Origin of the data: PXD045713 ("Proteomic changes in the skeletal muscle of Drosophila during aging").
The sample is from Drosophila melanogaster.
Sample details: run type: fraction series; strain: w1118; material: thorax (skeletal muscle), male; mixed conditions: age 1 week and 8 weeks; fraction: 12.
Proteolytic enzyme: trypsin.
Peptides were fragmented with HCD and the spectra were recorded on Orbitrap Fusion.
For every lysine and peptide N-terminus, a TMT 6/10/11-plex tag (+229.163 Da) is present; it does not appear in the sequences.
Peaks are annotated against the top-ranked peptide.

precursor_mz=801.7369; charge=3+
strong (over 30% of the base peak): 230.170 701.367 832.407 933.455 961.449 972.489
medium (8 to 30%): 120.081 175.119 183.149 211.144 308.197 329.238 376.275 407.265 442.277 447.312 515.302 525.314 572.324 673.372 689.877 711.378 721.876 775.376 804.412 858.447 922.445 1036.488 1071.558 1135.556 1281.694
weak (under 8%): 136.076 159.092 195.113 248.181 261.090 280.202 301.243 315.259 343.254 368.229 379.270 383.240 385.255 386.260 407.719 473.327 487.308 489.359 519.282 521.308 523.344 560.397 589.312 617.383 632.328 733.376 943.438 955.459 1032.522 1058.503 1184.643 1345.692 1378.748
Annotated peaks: {"120.081": "imm. F", "175.119": "y(1)", "183.149": "internal PI-CO", "195.113": "internal PP", "211.144": "internal PI", "230.170": "intact tag", "261.090": "internal EM", "301.243": "a(1)", "308.197": "internal PPI", "329.238": "b(1)", "368.229": "y(3)-NH3", "385.255": "y(3)", "386.260": "b(2)", "407.265": "internal PPIV", "442.277": "y(4)", "487.308": "a(3)", "515.302": "b(3)", "521.308": "internal PPIVN", "525.314": "y(5)-CH4SO", "572.324": "b(4)", "589.312": "y(5)", "673.372": "a(5)", "689.877": "y(13)-CH4SO(2+)", "701.367": "b(5)", "711.378": "y(7)-CH4SO", "721.876": "y(13)(2+)", "775.376": "y(7)", "804.412": "a(6)", "832.407": "b(6)", "858.447": "y(8)-CH4SO", "922.445": "y(8)", "933.455": "a(7)", "943.438": "b(7)-H2O", "961.449": "b(7)", "972.489": "y(9)-CH4SO", "1036.488": "y(9)", "1058.503": "b(8)", "1071.558": "y(10)-CH4SO", "1135.556": "y(10)", "1184.643": "y(11)-CH4SO", "1281.694": "y(12)-CH4SO", "1345.692": "y(12)", "1378.748": "y(13)-CH4SO"}
Peptide call: VGEGEMEPPIVNFGEM(+15.99)GPIR (prob. 99%)
Modifications: oxidation on M16 | Calculated monoisotopic mass: 2402.1813 Da | Precursor error: +3.1 ppm | Bond coverage: 16 of 19 | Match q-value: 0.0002 | Protein: Secretory 24CD, isoform C (Sec24CD, M9PC99) | Position in protein: 505-524 | Taxon: Drosophila melanogaster